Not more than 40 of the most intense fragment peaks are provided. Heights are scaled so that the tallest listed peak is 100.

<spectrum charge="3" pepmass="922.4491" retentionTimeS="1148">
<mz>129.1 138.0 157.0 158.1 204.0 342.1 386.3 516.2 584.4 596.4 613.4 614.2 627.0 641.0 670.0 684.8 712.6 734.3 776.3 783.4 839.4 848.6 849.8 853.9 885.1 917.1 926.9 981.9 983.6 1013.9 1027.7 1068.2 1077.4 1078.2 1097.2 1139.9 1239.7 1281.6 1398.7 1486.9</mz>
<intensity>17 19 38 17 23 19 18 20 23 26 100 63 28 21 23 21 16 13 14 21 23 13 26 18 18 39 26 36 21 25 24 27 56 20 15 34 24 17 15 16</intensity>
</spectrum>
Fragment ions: 129.1 y(1)-H2O | 342.1 b(4)-H2O | 516.2 y(5) | 584.4 b(11)++ | 596.4 y(6)-NH3 | 613.4 y(6) | 641.0 b(12)++ | 684.8 b(13)++ | 712.6 y(7) | 776.3 b(15)++ or a(8) | 783.4 y(8) | 981.9 y(19)++ | 1027.7 b(20)++ | 1068.2 b(21)-H2O++ | 1077.4 b(21)++ | 1139.9 y(22)++ | 1398.7 y(14)
Candidate: NSSAQSTKPEHLSPSSENTAVPPSNAK 90%
Mods: none | Elemental formula: C114H185N35O45 | Theoretical neutral mass: 2764.3264 Da | Precursor error: -0.3 ppm | Bond coverage: 9 of 26 | Organism: Mus musculus | Measured neutral mass: 2764.325 Da

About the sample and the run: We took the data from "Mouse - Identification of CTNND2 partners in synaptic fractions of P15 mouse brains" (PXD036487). The sample was taken from Mus musculus. Sample conditions: strain: Swiss; material: brain synaptic membrane fraction; time: postnatal day 15. The protease used was trypsin. Mass spectrometer Orbitrap Fusion, fragmentation HCD. Fragment masses are of low resolution, good to about 0.5 m/z.